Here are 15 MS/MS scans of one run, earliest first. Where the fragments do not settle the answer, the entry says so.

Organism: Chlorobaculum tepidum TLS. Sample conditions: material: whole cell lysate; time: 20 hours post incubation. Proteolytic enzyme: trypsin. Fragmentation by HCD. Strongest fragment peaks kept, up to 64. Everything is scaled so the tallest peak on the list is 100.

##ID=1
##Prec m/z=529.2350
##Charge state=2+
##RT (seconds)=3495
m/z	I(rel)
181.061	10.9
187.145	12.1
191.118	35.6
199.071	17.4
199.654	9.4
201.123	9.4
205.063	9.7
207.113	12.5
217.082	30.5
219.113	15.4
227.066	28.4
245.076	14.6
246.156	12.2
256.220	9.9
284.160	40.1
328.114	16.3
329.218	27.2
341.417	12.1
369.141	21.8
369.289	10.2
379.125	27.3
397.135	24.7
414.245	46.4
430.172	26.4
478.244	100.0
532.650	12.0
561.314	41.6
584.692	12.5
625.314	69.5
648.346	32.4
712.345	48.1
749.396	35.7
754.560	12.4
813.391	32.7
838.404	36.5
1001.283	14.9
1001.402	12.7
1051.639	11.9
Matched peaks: 478.244 -> y4, 625.314 -> y5 +F, 712.345 -> y6 +S, 813.391 -> y7 +T, 245.076 -> b2 +ED, 414.245 -> y4-CH4SO, 561.314 -> y5-CH4SO, 648.346 -> y6-CH4SO, 749.396 -> y7-CH4SO, 227.066 -> b2-H2O, 328.114 -> b3-H2O, 217.082 -> a2
Peptide matches: {"EDTSFGM[+15.9949]VR": 0.99}
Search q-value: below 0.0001
Precursor neutral mass: 1056.455 Da
Stretches of unproven order: E1-D2, G6-R9

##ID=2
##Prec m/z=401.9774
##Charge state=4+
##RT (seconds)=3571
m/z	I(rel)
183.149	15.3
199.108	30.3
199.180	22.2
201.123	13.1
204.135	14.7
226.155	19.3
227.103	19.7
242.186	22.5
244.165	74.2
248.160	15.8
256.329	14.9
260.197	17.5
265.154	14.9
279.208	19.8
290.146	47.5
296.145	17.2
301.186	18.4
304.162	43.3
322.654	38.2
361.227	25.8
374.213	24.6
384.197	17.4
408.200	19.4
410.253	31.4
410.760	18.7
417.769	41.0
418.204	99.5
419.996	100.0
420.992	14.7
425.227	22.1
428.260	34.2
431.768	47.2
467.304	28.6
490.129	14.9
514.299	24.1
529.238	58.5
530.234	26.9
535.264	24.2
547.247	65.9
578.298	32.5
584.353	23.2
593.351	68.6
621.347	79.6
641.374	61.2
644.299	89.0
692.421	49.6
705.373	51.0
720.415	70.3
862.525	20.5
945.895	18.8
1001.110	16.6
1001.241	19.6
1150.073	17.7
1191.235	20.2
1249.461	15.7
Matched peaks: 290.146 -> y2 +DR, 418.204 -> y3 +Q, 547.247 -> y4 +E, 644.299 -> y5 +P, 322.654 -> y5++, 242.186 -> b2 +LK, 862.525 -> b8, 431.768 -> b8++, 529.238 -> y4-H2O, 425.227 -> internal GPNR
Peptide matches: {"LKGPNRPVVPEQDR": 0.90}
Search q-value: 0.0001
Precursor neutral mass: 1603.880 Da
Stretches of unproven order: L1-K2, G3-V8, D13-R14

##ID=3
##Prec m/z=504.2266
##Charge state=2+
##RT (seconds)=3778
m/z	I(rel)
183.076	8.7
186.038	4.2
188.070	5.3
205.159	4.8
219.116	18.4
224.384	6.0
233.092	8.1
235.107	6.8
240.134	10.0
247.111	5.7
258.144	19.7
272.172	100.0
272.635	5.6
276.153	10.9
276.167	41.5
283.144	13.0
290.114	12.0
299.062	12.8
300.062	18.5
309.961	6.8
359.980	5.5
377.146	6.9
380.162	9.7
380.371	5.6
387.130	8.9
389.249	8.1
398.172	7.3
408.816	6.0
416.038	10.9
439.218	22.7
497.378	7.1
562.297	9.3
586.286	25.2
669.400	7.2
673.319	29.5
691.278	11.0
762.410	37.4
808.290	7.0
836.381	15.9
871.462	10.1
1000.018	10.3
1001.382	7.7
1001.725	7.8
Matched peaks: 276.153 -> y2 +EK, 439.218 -> y3 +Y, 586.286 -> y4 +F, 673.319 -> y5 +S, 836.381 -> y6 +Y, 258.144 -> y2-H2O, 380.162 -> internal YSF-H2O, 398.172 -> internal YSF
Peptide matches: {"GNYSFYEK": 0.99}
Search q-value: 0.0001
Precursor neutral mass: 1006.439 Da
Stretches of unproven order: G1-N2, E7-K8

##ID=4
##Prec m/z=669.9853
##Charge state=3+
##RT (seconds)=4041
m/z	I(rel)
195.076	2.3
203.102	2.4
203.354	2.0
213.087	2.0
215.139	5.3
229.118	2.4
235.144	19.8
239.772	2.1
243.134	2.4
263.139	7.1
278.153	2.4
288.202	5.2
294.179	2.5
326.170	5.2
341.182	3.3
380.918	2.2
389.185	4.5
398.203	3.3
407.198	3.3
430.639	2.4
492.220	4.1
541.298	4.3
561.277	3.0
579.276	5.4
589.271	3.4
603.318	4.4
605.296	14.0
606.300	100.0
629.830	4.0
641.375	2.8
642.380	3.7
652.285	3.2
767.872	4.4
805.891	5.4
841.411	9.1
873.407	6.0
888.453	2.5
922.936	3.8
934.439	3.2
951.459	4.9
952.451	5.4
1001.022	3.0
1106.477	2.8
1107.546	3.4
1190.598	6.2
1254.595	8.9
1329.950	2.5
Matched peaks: 278.153 -> y2 +MK, 407.198 -> y3 +E, 603.318 -> y5 +PV, 579.276 -> y10++, 1254.595 -> y11 +P, 873.407 -> y16++, 263.139 -> b2 +VY, 389.185 -> y3-H2O, 1190.598 -> y11-CH4SO, 841.411 -> y16-CH4SO++, 235.144 -> a2, 326.170 -> internal PVE, 652.285 -> internal PHAAQM[+15.9949]
Peptide matches: {"VYAGPEHPHAAQM[+15.9949]PVEMK": 0.90}
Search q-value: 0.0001
Precursor neutral mass: 2006.934 Da
Stretches of unproven order: V1-Y2, A3-H7, H9-M13, P14-V15, M17-K18

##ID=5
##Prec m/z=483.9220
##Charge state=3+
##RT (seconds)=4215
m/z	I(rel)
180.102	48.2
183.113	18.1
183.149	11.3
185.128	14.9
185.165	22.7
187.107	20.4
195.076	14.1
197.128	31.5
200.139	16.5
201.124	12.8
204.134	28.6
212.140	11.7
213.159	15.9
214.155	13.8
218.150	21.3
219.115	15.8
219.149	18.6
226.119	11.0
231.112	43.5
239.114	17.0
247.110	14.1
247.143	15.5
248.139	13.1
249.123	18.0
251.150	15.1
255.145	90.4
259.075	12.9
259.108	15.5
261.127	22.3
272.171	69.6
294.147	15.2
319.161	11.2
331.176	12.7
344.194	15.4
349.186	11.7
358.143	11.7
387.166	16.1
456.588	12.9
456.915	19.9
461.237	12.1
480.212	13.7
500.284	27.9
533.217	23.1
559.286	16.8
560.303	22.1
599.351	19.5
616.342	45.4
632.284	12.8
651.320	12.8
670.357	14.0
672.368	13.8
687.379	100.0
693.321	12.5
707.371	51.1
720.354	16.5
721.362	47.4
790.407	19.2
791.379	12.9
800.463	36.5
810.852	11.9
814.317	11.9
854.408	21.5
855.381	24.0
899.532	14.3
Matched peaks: 187.107 -> y3++ +PEK, 616.342 -> y5 +SR, 687.379 -> y6 +A, 344.194 -> y6++, 800.463 -> y7 +L, 899.532 -> y8 +V, 670.357 -> y6-NH3, 259.108 -> b2-NH3, 387.166 -> b3-NH3, 533.217 -> b4-H2O, 632.284 -> b5-H2O, 248.139 -> a2
Peptide matches: {"QFQM[+15.9949]VLASRPEK": 0.90}
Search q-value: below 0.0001
Precursor neutral mass: 1448.744 Da
Stretches of unproven order: Q1-M4, S8-R9, P10-K12

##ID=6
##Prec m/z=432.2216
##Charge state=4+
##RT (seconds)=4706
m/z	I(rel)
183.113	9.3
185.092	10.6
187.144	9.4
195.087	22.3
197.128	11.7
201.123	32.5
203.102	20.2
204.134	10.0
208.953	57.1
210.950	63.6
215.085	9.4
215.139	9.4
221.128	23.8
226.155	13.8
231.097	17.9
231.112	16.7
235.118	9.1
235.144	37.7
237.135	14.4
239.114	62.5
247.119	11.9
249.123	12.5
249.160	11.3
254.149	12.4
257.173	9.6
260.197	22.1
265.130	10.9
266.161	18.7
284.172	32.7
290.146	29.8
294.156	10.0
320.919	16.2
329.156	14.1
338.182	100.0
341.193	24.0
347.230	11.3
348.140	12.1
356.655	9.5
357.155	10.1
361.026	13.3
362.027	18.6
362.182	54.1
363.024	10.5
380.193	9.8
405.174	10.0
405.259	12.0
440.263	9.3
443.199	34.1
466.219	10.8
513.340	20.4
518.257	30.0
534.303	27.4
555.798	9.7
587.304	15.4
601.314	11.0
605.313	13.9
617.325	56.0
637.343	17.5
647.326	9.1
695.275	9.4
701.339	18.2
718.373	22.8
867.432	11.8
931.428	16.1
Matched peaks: 284.172 -> y2 +HK, 329.156 -> b3 +RGD, 443.199 -> b4 +N, 266.161 -> y2-H2O
Peptide matches: {"RGDNM[+15.9949]ADIQVNLVHK": 0.60, "anything else": 0.40}
Precursor neutral mass: 1724.857 Da
Looks chimeric with: THVPVYVTENM[+15.9949]VGHK [z=4] - 239.114 -> b2, 338.182 -> b3, 341.193 -> y3, 440.263 -> y4, 534.303 -> b5, 701.339 -> y6, 931.428 -> y8

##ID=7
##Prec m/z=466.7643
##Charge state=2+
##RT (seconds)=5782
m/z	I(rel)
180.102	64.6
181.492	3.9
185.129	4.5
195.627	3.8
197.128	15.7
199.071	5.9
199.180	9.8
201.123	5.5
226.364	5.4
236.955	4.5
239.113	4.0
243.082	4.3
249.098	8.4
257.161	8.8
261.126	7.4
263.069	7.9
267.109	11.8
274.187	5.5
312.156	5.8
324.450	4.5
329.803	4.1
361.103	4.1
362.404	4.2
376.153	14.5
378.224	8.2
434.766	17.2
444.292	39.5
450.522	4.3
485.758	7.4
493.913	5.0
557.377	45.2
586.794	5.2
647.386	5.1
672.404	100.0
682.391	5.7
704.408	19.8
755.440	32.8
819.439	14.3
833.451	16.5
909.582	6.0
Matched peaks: 274.187 -> y2 +VR, 444.292 -> y4 +GL, 557.377 -> y5 +L, 672.404 -> y6 +D, 819.439 -> y7 +M[+15.9949], 261.126 -> b2 +LM[+15.9949], 376.153 -> b3 +D, 257.161 -> y2-NH3, 755.440 -> y7-CH4SO, 197.128 -> b2-CH4SO, 312.156 -> b3-CH4SO, 434.766 -> precursor-CH4SO++, 263.069 -> internal M[+15.9949]D
Peptide matches: {"LM[+15.9949]DLGLVR": 0.99}
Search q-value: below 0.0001
Precursor neutral mass: 931.514 Da
Stretches of unproven order: G5-L6, V7-R8

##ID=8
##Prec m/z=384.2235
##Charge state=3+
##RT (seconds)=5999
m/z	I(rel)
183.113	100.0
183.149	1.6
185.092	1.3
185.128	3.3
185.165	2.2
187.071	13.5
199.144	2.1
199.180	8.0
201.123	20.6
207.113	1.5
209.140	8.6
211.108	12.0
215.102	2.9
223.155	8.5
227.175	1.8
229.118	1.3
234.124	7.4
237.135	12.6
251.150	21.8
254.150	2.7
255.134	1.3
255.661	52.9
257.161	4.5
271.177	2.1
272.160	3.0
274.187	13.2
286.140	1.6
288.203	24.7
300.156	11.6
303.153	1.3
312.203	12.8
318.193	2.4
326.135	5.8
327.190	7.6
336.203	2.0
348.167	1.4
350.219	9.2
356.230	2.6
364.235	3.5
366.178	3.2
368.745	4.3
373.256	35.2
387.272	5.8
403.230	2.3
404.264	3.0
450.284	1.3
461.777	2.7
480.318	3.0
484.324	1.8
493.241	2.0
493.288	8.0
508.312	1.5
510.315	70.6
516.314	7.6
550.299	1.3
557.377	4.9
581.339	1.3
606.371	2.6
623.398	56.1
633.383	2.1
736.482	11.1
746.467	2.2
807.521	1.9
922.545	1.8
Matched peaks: 274.187 -> y2 +VR, 373.256 -> y3 +V, 510.315 -> y4 +H, 255.661 -> y4++, 623.398 -> y5 +I, 312.203 -> y5++, 736.482 -> y6 +I, 368.745 -> y6++, 807.521 -> y7 +A, 404.264 -> y7++, 922.545 -> y8 +D, 461.777 -> y8++, 229.118 -> b2 +EV, 257.161 -> y2-NH3, 356.230 -> y3-NH3, 493.288 -> y4-NH3, 606.371 -> y5-NH3, 211.108 -> b2-H2O, 326.135 -> b3-H2O, 201.123 -> a2, 185.128 -> internal AI, 187.071 -> internal DA, 199.144 -> internal VV, 199.180 -> internal II-CO, 209.140 -> internal HV-CO, 215.102 -> internal VD, 223.155 -> internal IH-CO, 227.175 -> internal II, 237.135 -> internal HV, 251.150 -> internal IH, 286.140 -> internal VDA, 300.156 -> internal DAI, 336.203 -> internal HVV, 350.219 -> internal IHV, 364.235 -> internal IIH
Peptide matches: {"EVDAIIHVVR": 0.99}
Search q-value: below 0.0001
Precursor neutral mass: 1149.649 Da
Stretches of unproven order: E1-V2, V9-R10

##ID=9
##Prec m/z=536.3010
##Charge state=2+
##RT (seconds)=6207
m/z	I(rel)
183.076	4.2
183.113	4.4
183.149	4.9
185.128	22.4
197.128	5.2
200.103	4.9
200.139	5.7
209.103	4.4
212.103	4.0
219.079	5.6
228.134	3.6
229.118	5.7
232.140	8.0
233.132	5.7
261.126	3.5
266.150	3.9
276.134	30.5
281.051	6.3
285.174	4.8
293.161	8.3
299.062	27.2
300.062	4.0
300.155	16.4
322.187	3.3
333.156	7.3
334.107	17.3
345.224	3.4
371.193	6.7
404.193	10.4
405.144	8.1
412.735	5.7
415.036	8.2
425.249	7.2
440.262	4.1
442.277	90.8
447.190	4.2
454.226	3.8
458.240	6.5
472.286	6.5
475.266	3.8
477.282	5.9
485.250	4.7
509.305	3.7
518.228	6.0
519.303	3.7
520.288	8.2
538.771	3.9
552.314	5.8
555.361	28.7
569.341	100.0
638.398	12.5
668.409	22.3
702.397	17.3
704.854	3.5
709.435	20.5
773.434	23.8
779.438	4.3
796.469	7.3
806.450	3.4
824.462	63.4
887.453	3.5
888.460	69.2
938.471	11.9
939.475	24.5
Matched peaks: 472.286 -> y4, 569.341 -> y5 +P, 285.174 -> y5++, 668.409 -> y6 +V, 796.469 -> y7 +Q, 276.134 -> b3 +AGF, 404.193 -> b4 +Q, 552.314 -> y5-NH3, 779.438 -> y7-NH3, 485.250 -> b5-H2O, 333.156 -> internal GFQ
Peptide matches: {"AGFQVPPSLR": 0.90}
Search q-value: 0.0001
Precursor neutral mass: 1070.587 Da
Stretches of unproven order: A1-F3, P7-R10
Looks chimeric with: AIDAM[+15.9949]IPIGR [z=2] - 185.128 -> b2, 232.140 -> y2, 300.155 -> b3, 345.224 -> y3, 371.193 -> b4, 442.277 -> y4, 518.228 -> b5, 555.361 -> y5, 702.397 -> y6, 773.434 -> y7, 888.460 -> y8

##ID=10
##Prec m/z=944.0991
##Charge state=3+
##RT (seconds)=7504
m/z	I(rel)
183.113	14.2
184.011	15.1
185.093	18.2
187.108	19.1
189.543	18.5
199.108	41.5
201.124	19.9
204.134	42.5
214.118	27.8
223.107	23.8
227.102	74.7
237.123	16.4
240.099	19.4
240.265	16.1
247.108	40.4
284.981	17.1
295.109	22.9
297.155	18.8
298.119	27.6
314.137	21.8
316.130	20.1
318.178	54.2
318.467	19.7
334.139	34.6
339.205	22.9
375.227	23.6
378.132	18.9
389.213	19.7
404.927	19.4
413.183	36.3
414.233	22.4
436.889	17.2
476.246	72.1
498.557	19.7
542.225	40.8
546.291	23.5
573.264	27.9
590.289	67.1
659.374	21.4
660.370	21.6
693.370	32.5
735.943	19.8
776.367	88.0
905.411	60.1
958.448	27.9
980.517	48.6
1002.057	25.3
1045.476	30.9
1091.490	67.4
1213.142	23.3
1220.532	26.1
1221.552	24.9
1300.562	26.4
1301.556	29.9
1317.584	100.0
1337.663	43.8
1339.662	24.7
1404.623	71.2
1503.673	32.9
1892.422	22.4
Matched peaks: 204.134 -> y2 +GK, 318.178 -> y3 +N, 389.213 -> y4 +A, 476.246 -> y5 +S, 590.289 -> y6 +N, 776.367 -> y7 +W, 905.411 -> y8 +E, 1091.490 -> y9 +W, 1220.532 -> y10 +E, 1317.584 -> y11 +P, 1404.623 -> y12 +S, 1503.673 -> y13 +V, 187.108 -> y2-NH3, 573.264 -> y6-NH3, 1300.562 -> y11-NH3, 339.205 -> b4-H2O, 958.448 -> b11-H2O, 1045.476 -> b12-H2O, 183.113 -> internal IS-H2O, 185.093 -> internal SP, 199.108 -> internal PE-CO, 201.124 -> internal IS, 227.102 -> internal PE, 298.119 -> internal EW-H2O, 314.137 -> internal SPE, 316.130 -> internal EW, 413.183 -> internal PEW, 542.225 -> internal PEWE, 1301.556 -> y11-NH3 iso1
Peptide matches: {"VGISSADASSTSYTVSPEWEWNSANGK": 0.90}
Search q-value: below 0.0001
Precursor neutral mass: 2829.275 Da
Stretches of unproven order: V1-T14, G26-K27

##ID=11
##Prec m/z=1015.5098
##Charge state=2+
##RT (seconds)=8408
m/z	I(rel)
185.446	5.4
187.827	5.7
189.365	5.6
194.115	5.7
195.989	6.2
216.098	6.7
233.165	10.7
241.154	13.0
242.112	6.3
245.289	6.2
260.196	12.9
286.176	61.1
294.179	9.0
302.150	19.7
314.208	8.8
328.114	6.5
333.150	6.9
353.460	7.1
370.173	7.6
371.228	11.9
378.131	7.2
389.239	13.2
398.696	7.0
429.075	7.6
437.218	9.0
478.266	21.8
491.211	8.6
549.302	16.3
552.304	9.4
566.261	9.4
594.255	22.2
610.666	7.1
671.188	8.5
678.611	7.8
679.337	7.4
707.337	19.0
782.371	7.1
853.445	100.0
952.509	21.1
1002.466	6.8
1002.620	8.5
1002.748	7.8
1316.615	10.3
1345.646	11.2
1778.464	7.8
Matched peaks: 260.196 -> y2 +LK, 389.239 -> y3 +E, 552.304 -> y4 +Y, 853.445 -> y7 +PGF, 952.509 -> y8 +V, 286.176 -> b3 +TAL, 371.228 -> y3-H2O, 302.150 -> internal PGF, 314.208 -> internal LIS, 594.255 -> internal PGFYE, 707.337 -> internal PGFYEL
Peptide matches: {"TALISQTTM[+15.9949]DVPGFYELK": 0.90}
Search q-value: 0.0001
Precursor neutral mass: 2029.005 Da
Stretches of unproven order: T1-L3, I4-D10, P12-F14, L17-K18

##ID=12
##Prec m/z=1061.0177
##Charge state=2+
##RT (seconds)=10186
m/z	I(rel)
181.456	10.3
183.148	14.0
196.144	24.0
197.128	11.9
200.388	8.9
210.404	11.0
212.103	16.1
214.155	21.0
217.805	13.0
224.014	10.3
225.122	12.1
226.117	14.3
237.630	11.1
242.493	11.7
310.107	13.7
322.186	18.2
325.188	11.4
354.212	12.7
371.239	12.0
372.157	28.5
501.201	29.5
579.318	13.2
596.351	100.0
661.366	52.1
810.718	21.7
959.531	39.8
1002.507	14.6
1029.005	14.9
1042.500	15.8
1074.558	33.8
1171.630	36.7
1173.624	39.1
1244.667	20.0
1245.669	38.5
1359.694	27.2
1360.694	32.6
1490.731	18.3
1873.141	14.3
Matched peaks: 371.239 -> y3 +PVR, 596.351 -> y5 +PQ, 959.531 -> y8 +SYI, 1074.558 -> y9 +D, 1173.624 -> y10 +V, 1244.667 -> y11 +A, 1359.694 -> y12 +D, 1490.731 -> y13 +M, 354.212 -> y3-NH3, 225.122 -> b2-NH3, 325.188 -> b3-CH4SO, 372.157 -> b3-NH3, 501.201 -> b4-NH3, 214.155 -> a2, 197.128 -> internal PV, 226.117 -> internal PQ, 1360.694 -> y12 iso1
Peptide matches: {"QIM[+15.9949]ELMDAVDSYIPQPVR": 0.90}
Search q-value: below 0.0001
Precursor neutral mass: 2120.021 Da
Stretches of unproven order: Q1-L5, S11-I13, P14-Q15, P16-R18

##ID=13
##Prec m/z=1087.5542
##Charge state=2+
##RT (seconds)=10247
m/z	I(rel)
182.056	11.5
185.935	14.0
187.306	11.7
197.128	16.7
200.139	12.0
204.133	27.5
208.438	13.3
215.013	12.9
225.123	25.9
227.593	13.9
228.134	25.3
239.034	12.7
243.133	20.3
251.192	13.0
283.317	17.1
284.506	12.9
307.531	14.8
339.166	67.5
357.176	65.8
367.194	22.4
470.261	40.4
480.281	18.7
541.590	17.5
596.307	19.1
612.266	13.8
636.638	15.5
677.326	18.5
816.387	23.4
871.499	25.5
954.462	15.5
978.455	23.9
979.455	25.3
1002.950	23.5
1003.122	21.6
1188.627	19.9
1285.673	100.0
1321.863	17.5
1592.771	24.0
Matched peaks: 204.133 -> y2 +GK, 367.194 -> y3 +Y, 480.281 -> y4 +L, 978.455 -> y8, 243.133 -> b2 +EL, 357.176 -> b3 +N, 470.261 -> b4 +L, 225.123 -> b2-H2O, 339.166 -> b3-H2O, 979.455 -> y8 iso1
Peptide matches: {"ELNLIAQDISVYGYDLYGK": 0.90}
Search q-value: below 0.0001
Precursor neutral mass: 2173.094 Da
Stretches of unproven order: E1-L2, I5-V11, Y12-D15, G18-K19

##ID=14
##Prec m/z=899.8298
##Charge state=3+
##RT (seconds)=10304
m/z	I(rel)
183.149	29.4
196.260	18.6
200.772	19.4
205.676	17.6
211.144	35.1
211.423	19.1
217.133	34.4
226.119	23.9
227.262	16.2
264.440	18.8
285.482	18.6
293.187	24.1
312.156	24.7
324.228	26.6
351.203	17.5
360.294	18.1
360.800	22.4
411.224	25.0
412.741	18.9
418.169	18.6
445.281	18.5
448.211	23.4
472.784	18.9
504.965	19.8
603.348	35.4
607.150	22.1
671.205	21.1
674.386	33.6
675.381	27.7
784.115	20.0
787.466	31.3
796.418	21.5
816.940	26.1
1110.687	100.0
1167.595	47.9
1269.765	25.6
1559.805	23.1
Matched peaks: 603.348 -> y6, 674.386 -> y7 +A, 787.466 -> y8 +L, 1110.687 -> y11 +PLL, 796.418 -> b7, 1167.595 -> b12, 312.156 -> internal PDV, 324.228 -> internal PLL, 411.224 -> internal PDVV
Peptide matches: {"KEQPDVVVGTGGYVSAPLLLAAQLSGK": 0.60, "anything else": 0.40}
Precursor neutral mass: 2696.468 Da

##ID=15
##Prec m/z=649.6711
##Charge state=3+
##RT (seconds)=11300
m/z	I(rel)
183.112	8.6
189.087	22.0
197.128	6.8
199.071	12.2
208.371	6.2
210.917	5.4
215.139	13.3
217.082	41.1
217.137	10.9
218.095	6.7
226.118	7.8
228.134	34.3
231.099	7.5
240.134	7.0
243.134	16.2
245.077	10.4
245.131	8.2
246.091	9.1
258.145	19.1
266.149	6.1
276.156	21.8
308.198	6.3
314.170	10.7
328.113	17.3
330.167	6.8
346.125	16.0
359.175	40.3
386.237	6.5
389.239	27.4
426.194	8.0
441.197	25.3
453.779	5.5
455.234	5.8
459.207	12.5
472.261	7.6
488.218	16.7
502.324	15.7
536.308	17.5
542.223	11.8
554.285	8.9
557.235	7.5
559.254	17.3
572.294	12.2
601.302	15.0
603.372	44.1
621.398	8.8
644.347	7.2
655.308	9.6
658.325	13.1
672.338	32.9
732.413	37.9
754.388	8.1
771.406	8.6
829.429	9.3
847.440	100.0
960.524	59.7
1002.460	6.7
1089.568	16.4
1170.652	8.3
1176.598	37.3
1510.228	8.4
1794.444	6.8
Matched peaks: 276.156 -> y2 +EK, 389.239 -> y3 +L, 502.324 -> y4 +L, 603.372 -> y5 +T, 732.413 -> y6 +E, 847.440 -> y7 +D, 960.524 -> y8 +L, 1089.568 -> y9 +E, 1176.598 -> y10 +S, 228.134 -> b2 +IN, 359.175 -> b3 +M, 472.261 -> b4 +L, 601.302 -> b5 +E, 672.338 -> b6 +A, 771.406 -> b7 +V, 258.145 -> y2-H2O, 829.429 -> y7-H2O, 455.234 -> b4-NH3, 655.308 -> b6-NH3, 644.347 -> a6, 189.087 -> internal SE-CO, 197.128 -> internal TL-H2O, 199.071 -> internal SE-H2O, 215.139 -> internal TL, 217.082 -> internal SE, 217.137 -> internal ML-CO, 218.095 -> internal NM-CO, 231.099 -> internal ET, 243.134 -> internal LE, 245.077 -> internal DE, 245.131 -> internal ML, 246.091 -> internal NM, 314.170 -> internal LEA, 328.113 -> internal DET-H2O, 330.167 -> internal SEL, 346.125 -> internal DET, 459.207 -> internal LDET, 488.218 -> internal NMLE
Peptide matches: {"INMLEAVSELDETLLEK": 0.99}
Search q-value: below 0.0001
Precursor neutral mass: 1945.991 Da
Stretches of unproven order: I1-N2, E16-K17